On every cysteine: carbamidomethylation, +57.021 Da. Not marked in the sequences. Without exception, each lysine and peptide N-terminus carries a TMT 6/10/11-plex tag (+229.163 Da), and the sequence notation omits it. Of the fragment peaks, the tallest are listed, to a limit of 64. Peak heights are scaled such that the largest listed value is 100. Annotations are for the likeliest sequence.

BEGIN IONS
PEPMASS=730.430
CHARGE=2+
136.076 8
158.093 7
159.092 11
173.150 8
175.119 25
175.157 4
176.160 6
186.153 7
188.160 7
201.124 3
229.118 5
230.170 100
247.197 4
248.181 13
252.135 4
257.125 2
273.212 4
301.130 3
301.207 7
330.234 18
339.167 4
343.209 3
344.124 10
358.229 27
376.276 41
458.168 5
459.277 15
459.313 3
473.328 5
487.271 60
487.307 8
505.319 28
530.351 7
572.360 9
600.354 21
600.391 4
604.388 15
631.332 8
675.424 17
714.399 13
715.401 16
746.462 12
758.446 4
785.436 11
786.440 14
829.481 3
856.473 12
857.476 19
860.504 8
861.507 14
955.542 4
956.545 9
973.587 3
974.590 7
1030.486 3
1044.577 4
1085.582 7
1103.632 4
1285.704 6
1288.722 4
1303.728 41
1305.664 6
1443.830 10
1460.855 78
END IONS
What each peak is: 376.276 [y1 +K], 505.319 [y2 +E], 604.388 [y3 +V], 675.424 [y4 +A], 746.462 [y5 +A], 860.504 [y6 +N], 973.587 [y7 +I], 358.229 [b1 +Q], 487.271 [b2 +E], 600.354 [b3 +I], 714.399 [b4 +N], 785.436 [b5 +A], 856.473 [b6 +A], 955.542 [b7 +V], 487.307 [y2-H2O], 330.234 [a1], 459.277 [a2], 572.360 [a3], 257.125 [int(NAA)], 230.170 [intact tag]
Top hit: QEINAAVEK (0.99)
Molecular formula: C58[13C]8H112N14[15N]2O20
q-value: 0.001
Observed mass: 1458.845 Da

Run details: Sample conditions: organism: Eulimnogammarus verrucosus; material: whole body; mixed conditions: heat shock (24.6 °C, 24 h), control 6 °C before and after exposition, pooled reference. Proteolytic enzyme: trypsin. Instrument of acquisition: Q Exactive. These are deconvoluted peaks, so an ion of higher charge, the precursor included, can appear at its 1+ m/z.